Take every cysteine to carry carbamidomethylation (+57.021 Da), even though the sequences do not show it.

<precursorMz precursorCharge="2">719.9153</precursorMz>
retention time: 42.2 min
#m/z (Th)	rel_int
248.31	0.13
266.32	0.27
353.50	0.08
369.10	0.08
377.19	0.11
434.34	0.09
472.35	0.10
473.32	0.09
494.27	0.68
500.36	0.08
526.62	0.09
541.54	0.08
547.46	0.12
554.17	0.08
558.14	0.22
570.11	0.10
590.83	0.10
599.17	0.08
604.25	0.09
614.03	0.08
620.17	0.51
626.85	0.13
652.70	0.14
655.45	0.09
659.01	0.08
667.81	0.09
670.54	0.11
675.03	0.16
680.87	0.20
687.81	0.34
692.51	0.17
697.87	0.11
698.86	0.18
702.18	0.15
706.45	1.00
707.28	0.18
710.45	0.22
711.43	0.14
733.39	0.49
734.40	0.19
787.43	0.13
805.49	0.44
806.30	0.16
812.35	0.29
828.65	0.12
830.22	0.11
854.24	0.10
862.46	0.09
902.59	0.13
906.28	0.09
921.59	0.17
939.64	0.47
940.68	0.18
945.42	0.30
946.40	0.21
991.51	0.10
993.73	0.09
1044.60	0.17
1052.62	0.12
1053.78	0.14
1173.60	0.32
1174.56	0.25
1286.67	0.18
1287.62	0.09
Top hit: AEGEIK(+6)VPDVELK(+6)
Certainty: 0.99
Formula: C51[13C]12H107N15O22
Theoretical neutral mass: 1437.8118 Da
Precursor mass error: +3.0 ppm
Intensity explained: 56%
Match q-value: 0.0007
Species: Mus musculus
Observed mass: 1437.816 Da
Residues whose order the peaks leave open: A1-E2, G3-E4, P8-D9
Ion assignments: y(2) 266.32 | b(4)-H2O 369.10 | y(4) 494.27 | b(5) 500.36 | y(11) 2+ 620.17 | y(6) 706.45 | y(6) isotope 707.28 | b(7) 733.39 | b(7) isotope 734.40 | y(7)-H2O 787.43 | y(7) 805.49 | y(7) isotope 806.30 | y(8)-H2O 921.59 | y(8) 939.64 | y(8) isotope 940.68 | b(9) 945.42 | b(9) isotope 946.40 | b(10) 1044.60 | y(9) 1052.62 | b(11) 1173.60 | b(11) isotope 1174.56 | b(12) 1286.67 | b(12) isotope 1287.62

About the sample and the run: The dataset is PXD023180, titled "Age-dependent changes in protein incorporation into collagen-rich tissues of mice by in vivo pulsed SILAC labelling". Source species: Mus musculus. Conditions of this sample: treatment: pulsed SILAC heavy lysine diet. Protease used: trypsin. Tandem mass spectra were obtained by CID. Fragment m/z values are accurate only to about 0.5.